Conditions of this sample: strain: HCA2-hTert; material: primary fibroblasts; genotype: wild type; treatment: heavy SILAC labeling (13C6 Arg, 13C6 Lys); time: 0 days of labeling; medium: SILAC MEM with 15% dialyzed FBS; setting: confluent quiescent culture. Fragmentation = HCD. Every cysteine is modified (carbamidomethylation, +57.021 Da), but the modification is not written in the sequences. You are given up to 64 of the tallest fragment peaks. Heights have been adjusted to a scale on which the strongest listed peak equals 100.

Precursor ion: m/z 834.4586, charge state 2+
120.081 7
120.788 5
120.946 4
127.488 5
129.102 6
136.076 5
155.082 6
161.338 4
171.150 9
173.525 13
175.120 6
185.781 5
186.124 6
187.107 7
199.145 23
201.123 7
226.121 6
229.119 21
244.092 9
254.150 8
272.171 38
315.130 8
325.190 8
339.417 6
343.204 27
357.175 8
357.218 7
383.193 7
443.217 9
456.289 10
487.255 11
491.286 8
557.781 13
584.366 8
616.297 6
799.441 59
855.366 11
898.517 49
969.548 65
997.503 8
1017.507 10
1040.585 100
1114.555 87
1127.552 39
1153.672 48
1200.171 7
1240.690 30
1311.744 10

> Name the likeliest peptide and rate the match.
LDQASLAAVSQQLAPR
Chance of being right: 99%

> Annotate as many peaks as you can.
y1 at 175.120; internal VS at 187.107; a2 at 201.123; b2 at 229.119; internal DQ at 244.092; y2 at 272.171; internal DQA at 315.130; y3 at 343.204; b3 at 357.175; y4 at 456.289; y7 at 799.441; y8 at 898.517; y9 at 969.548; y10 at 1040.585; y11 at 1153.672; y12 at 1240.690; y13 at 1311.744

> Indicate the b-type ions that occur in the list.
b2 and b3.

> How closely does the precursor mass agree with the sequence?
theoretical_mz=834.4574; error=+1.4 ppm.

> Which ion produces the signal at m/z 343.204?
The peak at m/z 343.204 comes from y3, that is, the last 3 residues (APR), charge 1+.

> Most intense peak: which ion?
What appears at m/z 1040.585 is y10, namely the last 10 residues (AAVSQQLAPR), charge 1+.